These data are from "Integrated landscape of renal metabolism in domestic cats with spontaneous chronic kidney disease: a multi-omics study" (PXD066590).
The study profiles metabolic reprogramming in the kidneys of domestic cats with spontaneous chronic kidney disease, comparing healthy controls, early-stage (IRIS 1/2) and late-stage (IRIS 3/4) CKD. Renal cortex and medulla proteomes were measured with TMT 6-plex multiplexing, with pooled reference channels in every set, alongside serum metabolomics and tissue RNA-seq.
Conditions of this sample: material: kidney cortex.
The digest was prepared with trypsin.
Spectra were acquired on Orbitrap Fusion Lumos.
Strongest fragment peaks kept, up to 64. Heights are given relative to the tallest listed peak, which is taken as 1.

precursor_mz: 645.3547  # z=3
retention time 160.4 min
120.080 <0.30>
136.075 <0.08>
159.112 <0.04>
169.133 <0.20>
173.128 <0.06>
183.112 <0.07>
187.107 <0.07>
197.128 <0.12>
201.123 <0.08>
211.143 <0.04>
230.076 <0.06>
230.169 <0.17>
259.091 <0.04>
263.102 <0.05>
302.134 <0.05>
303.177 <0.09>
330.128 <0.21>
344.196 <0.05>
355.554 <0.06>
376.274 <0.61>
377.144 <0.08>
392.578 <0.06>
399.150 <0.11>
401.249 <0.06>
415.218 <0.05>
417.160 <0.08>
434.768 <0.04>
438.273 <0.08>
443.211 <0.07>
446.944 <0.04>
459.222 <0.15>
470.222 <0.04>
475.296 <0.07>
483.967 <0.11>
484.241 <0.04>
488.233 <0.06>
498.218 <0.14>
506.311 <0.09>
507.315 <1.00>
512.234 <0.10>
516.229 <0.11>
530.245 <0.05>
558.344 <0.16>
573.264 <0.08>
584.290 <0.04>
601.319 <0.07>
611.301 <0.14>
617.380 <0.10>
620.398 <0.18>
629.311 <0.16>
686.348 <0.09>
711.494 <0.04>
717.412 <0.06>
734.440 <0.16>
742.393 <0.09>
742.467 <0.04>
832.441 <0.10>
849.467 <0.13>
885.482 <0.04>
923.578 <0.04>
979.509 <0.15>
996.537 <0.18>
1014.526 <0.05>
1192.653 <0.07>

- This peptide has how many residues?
  Number of residues: 15.

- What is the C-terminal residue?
  Residue: lysine (K).

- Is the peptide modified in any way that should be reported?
  Yes. Modification entry: a TMT 6/10/11-plex tag on K15.

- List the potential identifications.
  - ISVDDVLPVFDNLMK(tmt): very strong, 99%

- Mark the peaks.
  - 120.080: immonium F
- 159.112: int(SV-CO)
- 169.133: int(PV-CO)
- 173.128: a2
- 183.112: b2-H2O
- 187.107: int(SV)
- 197.128: int(PV)
- 201.123: b2
- 211.143: int(LP)
- 230.076: int(DN)
- 230.169: cleaved tag
- 263.102: int(FD)
- 302.134: int(SVD)
- 330.128: int(VDD)
- 344.196: int(PVF)
- 376.274: y1
- 377.144: int(FDN)
- 415.218: b4
- 417.160: int(SVDD)
- 443.211: int(DDVL)
- 459.222: int(PVFD)
- 507.315: y2
- 512.234: b5-H2O
- 530.245: b5
- 573.264: int(PVFDN)
- 601.319: a6
- 611.301: b6-H2O
- 620.398: y3
- 629.311: b6
- 686.348: int(PVFDNL)
- 717.412: y4-NH3
- 734.440: y4
- 742.393: b7
- 832.441: y5-NH3
- 849.467: y5
- 979.509: y6-NH3
- 996.537: y6
- 1192.653: y8

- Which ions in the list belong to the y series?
  y1, y2, y3, y4, y5, y6 and y8.

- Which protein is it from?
  Cathepsin D (A0ABI7W2Q0), residues 202 to 216; number of other genes with the same peptide: 3.

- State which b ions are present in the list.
  b2, b4, b5, b6 and b7.